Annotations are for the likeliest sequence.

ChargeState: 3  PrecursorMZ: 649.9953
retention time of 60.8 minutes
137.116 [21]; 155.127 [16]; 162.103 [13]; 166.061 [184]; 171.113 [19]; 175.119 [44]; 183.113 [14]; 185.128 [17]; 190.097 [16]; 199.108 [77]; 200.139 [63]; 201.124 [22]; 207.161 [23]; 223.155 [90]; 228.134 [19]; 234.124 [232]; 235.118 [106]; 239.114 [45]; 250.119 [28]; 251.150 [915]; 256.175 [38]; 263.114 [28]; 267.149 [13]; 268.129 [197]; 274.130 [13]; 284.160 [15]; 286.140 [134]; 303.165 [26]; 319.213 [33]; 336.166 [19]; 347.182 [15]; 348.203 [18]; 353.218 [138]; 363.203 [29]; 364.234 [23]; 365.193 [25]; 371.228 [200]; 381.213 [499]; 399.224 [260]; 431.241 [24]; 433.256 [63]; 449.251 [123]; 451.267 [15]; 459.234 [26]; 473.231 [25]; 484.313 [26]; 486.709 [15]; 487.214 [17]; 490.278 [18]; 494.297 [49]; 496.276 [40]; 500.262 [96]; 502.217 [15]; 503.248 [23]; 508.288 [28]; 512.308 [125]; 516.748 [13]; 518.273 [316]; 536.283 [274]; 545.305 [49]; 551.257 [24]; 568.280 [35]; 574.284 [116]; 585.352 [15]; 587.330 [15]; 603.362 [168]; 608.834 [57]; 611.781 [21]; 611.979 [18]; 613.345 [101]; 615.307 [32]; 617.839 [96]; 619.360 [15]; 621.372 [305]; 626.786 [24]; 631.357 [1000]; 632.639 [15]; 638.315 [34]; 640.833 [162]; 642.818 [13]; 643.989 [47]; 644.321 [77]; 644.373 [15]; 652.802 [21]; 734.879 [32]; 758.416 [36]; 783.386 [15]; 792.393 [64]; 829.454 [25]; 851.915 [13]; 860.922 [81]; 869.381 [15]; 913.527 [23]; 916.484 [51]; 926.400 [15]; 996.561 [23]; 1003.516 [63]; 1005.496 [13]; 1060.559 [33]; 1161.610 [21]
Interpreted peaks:
175.119	y1
545.305	y5
644.373	y6
758.416	y7
829.454	y8
916.484	y9
1003.516	y10
642.818	y13^2
734.879	y15^2
792.393	y16^2
860.922	y17^2
574.284	y17^3
611.979	y18^3
228.134	b2
365.193	b3
551.257	b5
473.231	b9^2
516.748	b10^2
652.802	b13^2
256.175	y2-18
783.386	y16-18^2
851.915	y17-18^2
347.182	b3-18
200.139	a2
643.989	prec-18^3
644.321	prec-17^3
Putative peptide: NLHDALSGHSSANVAEAVR (fairly confident, 90%)
Protein: Elongator complex protein 3 (Elp3, Q9VQZ6)
Residues: 190-208
Species: Drosophila melanogaster
Measured neutral mass: 1946.964 Da

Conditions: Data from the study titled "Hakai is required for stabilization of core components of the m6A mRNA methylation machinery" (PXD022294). The biological material was derived from Drosophila melanogaster. The sample: strain: S2R+; material: cells; silac mix: Hakai knockdown (heavy) vs lacZ control knockdown (light), forward. Digested with trypsin. The spectra come from Q Exactive Plus, and fragmentation was by HCD.